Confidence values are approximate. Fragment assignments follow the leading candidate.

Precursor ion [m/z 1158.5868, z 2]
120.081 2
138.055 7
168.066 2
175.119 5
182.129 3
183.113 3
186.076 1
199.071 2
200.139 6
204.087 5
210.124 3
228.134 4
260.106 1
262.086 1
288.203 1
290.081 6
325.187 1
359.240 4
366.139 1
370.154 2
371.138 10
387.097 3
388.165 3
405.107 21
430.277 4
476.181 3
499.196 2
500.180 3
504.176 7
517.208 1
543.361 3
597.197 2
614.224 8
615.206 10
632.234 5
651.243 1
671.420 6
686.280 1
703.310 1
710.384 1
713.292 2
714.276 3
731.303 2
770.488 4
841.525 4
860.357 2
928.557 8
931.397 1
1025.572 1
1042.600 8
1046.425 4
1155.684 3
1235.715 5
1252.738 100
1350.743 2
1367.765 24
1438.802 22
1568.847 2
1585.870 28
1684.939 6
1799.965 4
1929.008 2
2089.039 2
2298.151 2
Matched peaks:
ion	m/z
y1	175.119
y2	288.203
y3	359.240
y4	430.277
y5	543.361
y6	671.420
y7	770.488
y8	841.525
y9	928.557
y10	1042.600
y11	1155.684
y12	1252.738
y13	1367.765
y14	1438.802
y15	1585.870
y16	1684.939
y17	1799.965
y18	1929.008
y19	2089.039
b2	228.134
b3	388.165
b4	517.208
b5	632.234
b6	731.303
y10-NH3	1025.572
y12-NH3	1235.715
y13-NH3	1350.743
y15-NH3	1568.847
b2-H2O	210.124
b3-H2O	370.154
b3-NH3	371.138
b4-H2O	499.196
b4-NH3	500.180
b5-H2O	614.224
b5-NH3	615.206
b6-H2O	713.292
b6-NH3	714.276
b7-H2O	860.357
b8-H2O	931.397
b9-H2O	1046.425
a2	200.139
a6	703.310
internal VC(+57.02)	260.106
internal C(+57.02)E-CO	262.086
internal C(+57.02)E	290.081
internal PLN	325.187
internal C(+57.02)ED-H2O	387.097
internal C(+57.02)ED	405.107
internal VC(+57.02)ED	504.176
immonium F	120.081
Candidates: {"QVC(+57.02)EDVFADPLNSAVQLAALR": "almost certain, 99%"}
Modified residues: carbamidomethylation on C3; Elemental formula: C100H162N28O33S; Monoisotopic mass: 2315.1580 Da; Error: +0.5 ppm; Share of listed intensity explained: 91%; Backbone bonds with an ion: 19 of 20; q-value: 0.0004; Protein: Armadillo repeat-containing protein 10 (Armc10, B1WBW4); Organism: Rattus norvegicus; Observed mass: 2315.159 Da; Order not fixed by the main ion series: Q1-V2

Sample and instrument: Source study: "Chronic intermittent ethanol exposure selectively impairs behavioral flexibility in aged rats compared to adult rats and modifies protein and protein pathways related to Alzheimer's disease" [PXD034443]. Source organism: Rattus norvegicus. Sample conditions: material: hippocampus; time: young adult (8 weeks old at start); tmt mix: ethanol gavage and water gavage rats; fraction: 20. Enzyme: trypsin. Data acquired on Q Exactive HF.